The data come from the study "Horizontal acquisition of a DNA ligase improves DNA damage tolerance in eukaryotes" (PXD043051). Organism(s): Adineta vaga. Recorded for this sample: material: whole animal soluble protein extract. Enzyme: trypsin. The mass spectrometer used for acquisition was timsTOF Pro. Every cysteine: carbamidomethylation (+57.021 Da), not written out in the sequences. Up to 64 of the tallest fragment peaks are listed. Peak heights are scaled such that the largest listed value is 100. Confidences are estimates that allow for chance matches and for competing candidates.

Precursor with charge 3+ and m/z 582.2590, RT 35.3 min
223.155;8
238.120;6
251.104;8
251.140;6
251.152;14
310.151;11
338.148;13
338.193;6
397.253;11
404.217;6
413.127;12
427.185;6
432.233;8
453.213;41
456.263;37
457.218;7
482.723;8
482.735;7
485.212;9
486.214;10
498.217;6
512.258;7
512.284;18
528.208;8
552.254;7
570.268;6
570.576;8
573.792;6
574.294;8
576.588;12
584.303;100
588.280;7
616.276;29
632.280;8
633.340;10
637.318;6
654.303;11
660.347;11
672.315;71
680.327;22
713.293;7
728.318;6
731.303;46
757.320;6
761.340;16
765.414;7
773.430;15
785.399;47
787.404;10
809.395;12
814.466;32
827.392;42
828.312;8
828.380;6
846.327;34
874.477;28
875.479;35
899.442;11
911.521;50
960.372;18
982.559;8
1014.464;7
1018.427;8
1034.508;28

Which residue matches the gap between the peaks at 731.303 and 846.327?
The interval measures 115.024 and matches aspartate (D), residue mass 115.027.

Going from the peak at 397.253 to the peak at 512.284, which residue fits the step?
Observed 115.031, residue mass 115.027, matched to aspartate (D).

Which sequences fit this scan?
HLSDYDDNLCDHLK
Estimated confidence: 0.99
Next best: none in contention

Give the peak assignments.
397.25 [y3] | 512.28 [y4] | 672.32 [y5] | 785.40 [y6] | 899.44 [y7] | 1014.46 [y8] | 251.15 [b2] | 453.21 [b4] | 616.28 [b5] | 731.30 [b6] | 846.33 [b7] | 960.37 [b8] | 654.30 [y5-H2O] | 713.29 [b6-H2O] | 828.31 [b7-H2O] | 223.16 [a2] | 588.28 [a5] | 576.59 [parent-NH3³⁺] | 413.13 [int. CDH]
Probably co-isolated: KCTIIDAWR [z=2] - 660.35 [y5] | 773.43 [y6] | 874.48 [y7] | 1034.51 [y8]